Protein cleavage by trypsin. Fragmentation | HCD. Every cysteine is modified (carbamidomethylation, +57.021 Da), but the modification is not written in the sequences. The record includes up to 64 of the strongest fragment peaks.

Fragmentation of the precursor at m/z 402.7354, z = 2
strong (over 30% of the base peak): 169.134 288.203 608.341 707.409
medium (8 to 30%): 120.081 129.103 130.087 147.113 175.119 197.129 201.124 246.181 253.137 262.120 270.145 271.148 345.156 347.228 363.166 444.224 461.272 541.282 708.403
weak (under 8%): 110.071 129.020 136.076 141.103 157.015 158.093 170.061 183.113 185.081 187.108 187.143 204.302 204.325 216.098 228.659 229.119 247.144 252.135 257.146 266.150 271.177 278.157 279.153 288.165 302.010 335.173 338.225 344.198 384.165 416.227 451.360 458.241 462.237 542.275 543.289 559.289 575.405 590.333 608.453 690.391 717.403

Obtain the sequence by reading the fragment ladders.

Precursor: m/z 402.7354; charge: 2+; neutral mass: 803.456 Da.

y ions: C-terminus first, starting mass water plus a proton (19.018):
y1 147.113: +128.095 = K
y2 246.181: +99.068 = V
y3 347.228: +101.047 = T
y4 461.272: +114.044 = N
y5 608.341: +147.069 = F
y6 707.409: +99.068 = V
Last y ion to whole peptide (MH+): 97.05 = P

Series: b; read from: N-terminus; start: a proton (1.007):
b2 197.129: +196.122 = a mass that would fit P + V
b3 344.198: +147.069 = F
b4 458.241: +114.043 = N
b5 559.289: +101.048 = T
How far from the last b ion to MH+ minus water? 227.16 = a mass that would fit K + V

The match is the peptide PVFNTVK. Its calculated mass is 803.454 Da.

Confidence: 0.99
Peaks accounted for: {"imm. F": 120.081, "y1-H2O": 129.103, "y1-NH3": 130.087, "y1": 147.113, "a2": 169.134, "int. TV-H2O": 183.113, "b2": 197.129, "int. TV": 201.124, "int. NT": 216.098, "y2": 246.181, "int. VF": 247.144, "int. FN": 262.120, "b3": 344.198, "int. FNT-H2O": 345.156, "y3": 347.228, "int. FNT": 363.166, "b4": 458.241, "y4": 461.272, "int. VFNT": 462.237, "b5-H2O": 541.282, "b5": 559.289, "y5-H2O": 590.333, "y5": 608.341, "y6": 707.409}